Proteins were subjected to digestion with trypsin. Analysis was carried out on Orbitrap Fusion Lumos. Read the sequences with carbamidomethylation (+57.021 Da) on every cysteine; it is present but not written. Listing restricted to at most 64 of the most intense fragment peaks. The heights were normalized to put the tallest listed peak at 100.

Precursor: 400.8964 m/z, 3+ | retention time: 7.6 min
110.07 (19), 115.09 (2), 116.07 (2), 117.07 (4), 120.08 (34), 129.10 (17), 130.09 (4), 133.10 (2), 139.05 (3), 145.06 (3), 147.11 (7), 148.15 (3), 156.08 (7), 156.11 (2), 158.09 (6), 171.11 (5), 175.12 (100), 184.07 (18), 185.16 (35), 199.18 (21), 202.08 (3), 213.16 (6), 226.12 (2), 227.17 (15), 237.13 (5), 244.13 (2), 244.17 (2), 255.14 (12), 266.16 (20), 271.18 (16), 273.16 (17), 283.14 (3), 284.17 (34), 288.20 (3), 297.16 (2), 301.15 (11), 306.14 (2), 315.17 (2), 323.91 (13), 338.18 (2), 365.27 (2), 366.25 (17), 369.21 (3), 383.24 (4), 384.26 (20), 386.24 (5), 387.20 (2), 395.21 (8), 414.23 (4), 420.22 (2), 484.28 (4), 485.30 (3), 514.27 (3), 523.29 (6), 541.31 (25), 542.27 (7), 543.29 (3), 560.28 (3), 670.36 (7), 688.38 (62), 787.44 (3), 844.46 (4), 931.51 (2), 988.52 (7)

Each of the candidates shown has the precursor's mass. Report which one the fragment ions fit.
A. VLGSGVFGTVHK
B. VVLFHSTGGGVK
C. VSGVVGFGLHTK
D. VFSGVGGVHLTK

VLGSGVFGTVHK, option A. The number of matched b and y ions is 12 for A, 1 for B, 2 for C and 1 for D.

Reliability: secure
Explained peaks: 110.07 H immonium, 120.08 F immonium, 129.10 y1-H2O, 130.09 y1-NH3, 147.11 y1, 184.07 int(GSG-H2O), 185.16 a2, 202.08 int(GSG), 213.16 b2, 226.12 int(SGV-H2O), 244.13 int(SGV), 266.16 y2-H2O, 284.17 y2, 301.15 int(GSGV), 306.14 int(FGT), 315.17 int(LGSG), 338.18 int(TVH), 383.24 y3, 386.24 a5, 414.23 b5, 484.28 y4, 523.29 y5-H2O, 541.31 y5, 670.36 y6-H2O, 688.38 y6, 787.44 y7, 844.46 y8, 931.51 y9, 988.52 y10